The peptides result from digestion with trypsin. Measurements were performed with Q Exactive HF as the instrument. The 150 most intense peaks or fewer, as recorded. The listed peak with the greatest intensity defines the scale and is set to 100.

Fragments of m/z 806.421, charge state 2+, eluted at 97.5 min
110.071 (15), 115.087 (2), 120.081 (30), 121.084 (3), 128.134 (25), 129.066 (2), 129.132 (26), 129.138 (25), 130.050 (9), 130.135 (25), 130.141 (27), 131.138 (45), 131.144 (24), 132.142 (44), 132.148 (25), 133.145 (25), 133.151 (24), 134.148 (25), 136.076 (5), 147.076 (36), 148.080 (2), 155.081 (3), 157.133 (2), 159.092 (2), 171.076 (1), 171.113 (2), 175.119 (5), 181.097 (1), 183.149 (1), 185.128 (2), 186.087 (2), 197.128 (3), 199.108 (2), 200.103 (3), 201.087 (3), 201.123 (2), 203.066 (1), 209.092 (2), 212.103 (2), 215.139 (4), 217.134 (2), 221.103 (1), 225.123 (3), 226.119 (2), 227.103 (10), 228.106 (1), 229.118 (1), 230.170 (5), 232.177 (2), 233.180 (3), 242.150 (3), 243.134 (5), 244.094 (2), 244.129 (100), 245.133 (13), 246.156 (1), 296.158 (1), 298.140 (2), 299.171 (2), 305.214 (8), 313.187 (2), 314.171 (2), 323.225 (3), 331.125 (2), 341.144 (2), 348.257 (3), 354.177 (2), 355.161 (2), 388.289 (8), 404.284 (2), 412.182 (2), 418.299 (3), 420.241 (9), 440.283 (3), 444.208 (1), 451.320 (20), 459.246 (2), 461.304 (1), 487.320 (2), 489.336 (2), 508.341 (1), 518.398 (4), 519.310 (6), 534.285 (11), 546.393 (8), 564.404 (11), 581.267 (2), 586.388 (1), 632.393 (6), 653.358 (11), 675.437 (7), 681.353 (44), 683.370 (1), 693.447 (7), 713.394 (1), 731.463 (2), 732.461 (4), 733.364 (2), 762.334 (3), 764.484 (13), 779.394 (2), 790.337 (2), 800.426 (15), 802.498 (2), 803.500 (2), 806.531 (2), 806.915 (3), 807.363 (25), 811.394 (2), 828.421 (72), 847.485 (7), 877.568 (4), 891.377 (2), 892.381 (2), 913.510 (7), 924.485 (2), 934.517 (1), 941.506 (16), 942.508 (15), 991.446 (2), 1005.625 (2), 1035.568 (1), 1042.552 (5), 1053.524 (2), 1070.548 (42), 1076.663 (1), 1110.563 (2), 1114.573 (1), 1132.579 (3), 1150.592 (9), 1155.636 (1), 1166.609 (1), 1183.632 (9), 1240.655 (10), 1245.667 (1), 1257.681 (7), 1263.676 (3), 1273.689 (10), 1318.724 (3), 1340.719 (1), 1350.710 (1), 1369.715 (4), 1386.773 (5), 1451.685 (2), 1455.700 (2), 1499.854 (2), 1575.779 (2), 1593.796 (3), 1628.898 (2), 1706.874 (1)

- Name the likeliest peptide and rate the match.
  1) [+304.2071]-DNFFIELGQPQ (99%)

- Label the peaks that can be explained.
  y(1) 147.076
y(2) 244.129
b(1) 420.241
b(2) 534.285
b(3) 681.353
b(4) 828.421
b(5) 941.506
b(6) 1070.548
b(7) 1183.632
b(8) 1240.655
y(1)-H2O 129.066
y(2)-H2O 226.119
y(2)-NH3 227.103
y(3)-H2O 354.177
y(3)-NH3 355.161
y(4)-NH3 412.182
b(4)-NH3 811.394
b(5)-NH3 924.485
b(6)-NH3 1053.524
b(7)-NH3 1166.609
b(9)-H2O 1350.710
a(3) 653.358
a(4) 800.426
a(5) 913.510
a(6) 1042.552
a(7) 1155.636
int(LG) 171.113
int(GQ) 186.087
int(IE-CO) 215.139
int(IE-H2O) 225.123
int(IE) 243.134
int(LGQ) 299.171
imm F 120.081
cleaved tag 305.214
reporter ion 128.134
reporter ion 129.132
reporter ion 129.138
reporter ion 130.135
reporter ion 130.141
reporter ion 131.138
reporter ion 131.144
reporter ion 132.142
reporter ion 132.148
reporter ion 133.145
reporter ion 133.151
reporter ion 134.148
imm F isotope 121.084
y(1) isotope 148.080
y(2)-NH3 isotope 228.106
y(2) isotope 245.133
b(5) isotope 942.508

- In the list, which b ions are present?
  b1, b2, b3, b4, b5, b6, b7 and b8.

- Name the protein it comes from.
  Sodium/calcium exchanger 2 (Slc8a2, P48768), residues 605 to 615.